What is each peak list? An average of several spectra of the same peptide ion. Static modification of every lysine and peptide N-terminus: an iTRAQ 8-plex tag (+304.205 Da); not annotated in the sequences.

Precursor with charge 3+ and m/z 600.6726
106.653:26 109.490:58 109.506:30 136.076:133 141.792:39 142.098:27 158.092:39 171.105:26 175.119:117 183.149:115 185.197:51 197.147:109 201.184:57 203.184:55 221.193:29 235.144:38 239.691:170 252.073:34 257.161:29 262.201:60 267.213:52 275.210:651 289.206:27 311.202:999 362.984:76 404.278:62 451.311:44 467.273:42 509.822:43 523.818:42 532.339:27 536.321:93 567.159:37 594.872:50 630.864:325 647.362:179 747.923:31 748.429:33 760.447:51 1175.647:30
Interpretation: VQDIMETVEK
ID confidence: 0.90
Close rivals: none in contention
Modified residues: only the fixed ones
Chemical formula: C64[13C]14H134N18[15N]2O25S
Calculated mass: 1798.9960 Da
Intensity explained: 9%
Bonds covered: 5 of 9
From protein: Diaminopimelate decarboxylase 2, chloroplastic (LYSA2, Q94A94)
Position in protein: 87-96
Taxon: Arabidopsis thaliana
Residues whose order the peaks leave open: M5-E9
Annotated peaks:
106.653 26 n/a
109.490 58 n/a
109.506 30 n/a
136.076 133 n/a
141.792 39 n/a
142.098 27 n/a
158.092 39 n/a
171.105 26 n/a
175.119 117 n/a
183.149 115 n/a
185.197 51 n/a
197.147 109 n/a
201.184 57 n/a
203.184 55 n/a
221.193 29 n/a
235.144 38 n/a
239.691 170 n/a
252.073 34 n/a
257.161 29 n/a
262.201 60 n/a
267.213 52 n/a
275.210 651 n/a
289.206 27 n/a
311.202 999 n/a
362.984 76 n/a
404.278 62 b1
451.311 44 y1
467.273 42 n/a
509.822 43 n/a
523.818 42 n/a
532.339 27 b2
536.321 93 n/a
567.159 37 n/a
594.872 50 n/a
630.864 325 n/a
647.362 179 b3
747.923 31 n/a
748.429 33 n/a
760.447 51 b4
1175.647 30 n/a

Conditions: Sample origin: Arabidopsis thaliana. Fragmentation mode: HCD.